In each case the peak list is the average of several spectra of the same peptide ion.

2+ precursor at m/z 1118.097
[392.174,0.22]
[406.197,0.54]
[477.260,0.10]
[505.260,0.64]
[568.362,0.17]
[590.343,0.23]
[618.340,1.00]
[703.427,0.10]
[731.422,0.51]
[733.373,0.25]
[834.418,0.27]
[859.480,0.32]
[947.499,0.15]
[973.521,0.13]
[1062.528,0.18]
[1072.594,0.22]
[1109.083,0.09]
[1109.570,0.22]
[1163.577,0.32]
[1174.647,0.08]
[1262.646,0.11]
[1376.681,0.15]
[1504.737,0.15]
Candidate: LYDLLIQNVTDLTDLVSSGR
Match confidence: very high
Formula: C98H163N25O34
Calculated monoisotopic mass: 2234.1794 Da
Backbone bonds with an ion: 12 of 19
Annotated peaks:
[392.174,0.22] = b3
[406.197,0.54] = y4
[477.260,0.10] = a4
[505.260,0.64] = b4
[568.362,0.17] = ?
[590.343,0.23] = a5
[618.340,1.00] = b5
[703.427,0.10] = a6
[731.422,0.51] = b6
[733.373,0.25] = y7
[834.418,0.27] = y8
[859.480,0.32] = b7
[947.499,0.15] = y9
[973.521,0.13] = b8
[1062.528,0.18] = y10
[1072.594,0.22] = b9
[1109.083,0.09] = precursor-H2O++
[1109.570,0.22] = precursor-NH3++
[1163.577,0.32] = y11
[1174.647,0.08] = ?
[1262.646,0.11] = y12
[1376.681,0.15] = y13
[1504.737,0.15] = y14

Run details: Source organism: Zea mays. Ion dissociation was performed by CID.